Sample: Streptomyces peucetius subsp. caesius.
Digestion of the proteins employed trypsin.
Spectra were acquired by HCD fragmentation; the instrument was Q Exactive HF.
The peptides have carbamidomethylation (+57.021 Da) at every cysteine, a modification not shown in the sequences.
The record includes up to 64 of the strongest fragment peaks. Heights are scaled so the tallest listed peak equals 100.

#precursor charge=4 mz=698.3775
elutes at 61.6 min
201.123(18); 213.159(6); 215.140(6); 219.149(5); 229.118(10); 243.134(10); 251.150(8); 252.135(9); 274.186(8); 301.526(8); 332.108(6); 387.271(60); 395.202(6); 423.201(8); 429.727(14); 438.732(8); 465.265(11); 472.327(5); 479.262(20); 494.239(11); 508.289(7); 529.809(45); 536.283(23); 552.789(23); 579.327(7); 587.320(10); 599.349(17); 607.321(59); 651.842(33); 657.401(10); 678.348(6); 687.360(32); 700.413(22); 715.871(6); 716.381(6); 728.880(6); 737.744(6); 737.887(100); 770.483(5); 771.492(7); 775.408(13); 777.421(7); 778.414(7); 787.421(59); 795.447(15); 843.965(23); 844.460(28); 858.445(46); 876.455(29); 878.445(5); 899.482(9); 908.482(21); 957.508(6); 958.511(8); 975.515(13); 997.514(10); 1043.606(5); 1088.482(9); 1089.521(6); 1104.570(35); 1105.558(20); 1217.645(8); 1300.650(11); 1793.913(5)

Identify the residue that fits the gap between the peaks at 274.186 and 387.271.
The distance between the peaks is 113.085, which fits the residue mass of leucine or isoleucine (L/I), 113.084.

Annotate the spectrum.
y2 +VR	274.19
y3 +L	387.27
y5 +PD	599.35
y9++	529.81
y10++ +D	587.32
y11++ +E	651.84
y12++ +A	687.36
y13++ +T	737.89
y14++ +V	787.42
y15++ +L	843.97
y16++ +E	908.48
b4	423.20
b5 +L	536.28
b6 +A	607.32
b8 +PA	775.41
b9 +T	876.46
b9++	438.73
b10 +V	975.52
b11 +E	1104.57
b11++	552.79
b12 +L	1217.65
y7-NH3	795.45
y12-H2O++	678.35
y13-H2O++	728.88
y14-H2O++	778.41
y16-H2O++	899.48
b9-H2O	858.45
b9-H2O++	429.73
b10-H2O	957.51
b10-H2O++	479.26
a4	395.20
a5	508.29
a6	579.33
internal TV	201.12
internal LV	213.16
internal EL-CO	215.14
internal VE	229.12
internal EL	243.13
internal HL	251.15
y15++ 13C	844.46

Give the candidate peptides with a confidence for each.
LGDHLAPATVELVTAEDFVGRPDLVR - 99%